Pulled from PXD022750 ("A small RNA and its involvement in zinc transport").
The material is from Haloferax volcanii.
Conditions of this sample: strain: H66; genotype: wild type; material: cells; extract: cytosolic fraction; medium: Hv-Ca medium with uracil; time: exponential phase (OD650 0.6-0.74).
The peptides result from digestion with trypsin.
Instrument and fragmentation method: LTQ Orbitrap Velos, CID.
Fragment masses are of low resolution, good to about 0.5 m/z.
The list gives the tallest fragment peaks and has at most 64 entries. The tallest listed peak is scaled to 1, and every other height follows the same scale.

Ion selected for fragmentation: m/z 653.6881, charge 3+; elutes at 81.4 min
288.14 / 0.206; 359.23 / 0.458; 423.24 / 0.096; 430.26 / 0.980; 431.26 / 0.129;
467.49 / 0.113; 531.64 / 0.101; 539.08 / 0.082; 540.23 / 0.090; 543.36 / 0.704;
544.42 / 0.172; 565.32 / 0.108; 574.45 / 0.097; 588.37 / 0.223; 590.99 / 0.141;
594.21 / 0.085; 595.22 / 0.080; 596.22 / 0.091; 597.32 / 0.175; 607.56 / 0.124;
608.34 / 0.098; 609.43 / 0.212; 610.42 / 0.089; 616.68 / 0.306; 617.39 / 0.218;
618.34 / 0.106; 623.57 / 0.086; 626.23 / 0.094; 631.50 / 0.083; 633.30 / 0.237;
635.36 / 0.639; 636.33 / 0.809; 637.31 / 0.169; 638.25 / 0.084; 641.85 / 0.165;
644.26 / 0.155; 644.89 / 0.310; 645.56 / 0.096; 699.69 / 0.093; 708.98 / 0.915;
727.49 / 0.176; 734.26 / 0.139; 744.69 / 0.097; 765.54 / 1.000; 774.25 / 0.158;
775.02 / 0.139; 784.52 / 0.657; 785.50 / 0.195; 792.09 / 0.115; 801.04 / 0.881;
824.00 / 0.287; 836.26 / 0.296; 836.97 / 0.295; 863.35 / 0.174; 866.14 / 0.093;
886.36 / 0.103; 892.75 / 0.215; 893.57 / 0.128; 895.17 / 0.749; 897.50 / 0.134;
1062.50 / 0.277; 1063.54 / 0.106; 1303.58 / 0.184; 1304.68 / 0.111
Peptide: AVFEDATEAQIGALLAALR
Conf.: 0.99
Intensity explained: 59% | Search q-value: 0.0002 | From protein: Anthranilate phosphoribosyltransferase (trpD, P52562) | Location: 25-43 | Order taken from the database: A1-V2, F3-D5, A9-Q10, L18-R19
Peaks accounted for:
288.14 → y2
359.23 → y3
430.26 → y4
543.36 → y5
727.49 → y7
784.52 → y8
897.50 → y9
699.69 → y14 2+
895.17 → y17 2+
633.30 → b6
734.26 → b7
863.35 → b8
1062.50 → b10
531.64 → b10 2+
588.37 → b11 2+
616.68 → b12 2+
1303.58 → b13
708.98 → b14 2+
765.54 → b15 2+
801.04 → b16 2+
792.09 → b16-H2O 2+
431.26 → y4 M+1
544.42 → y5 M+1
785.50 → y8 M+1
1063.54 → b10 M+1
1304.68 → b13 M+1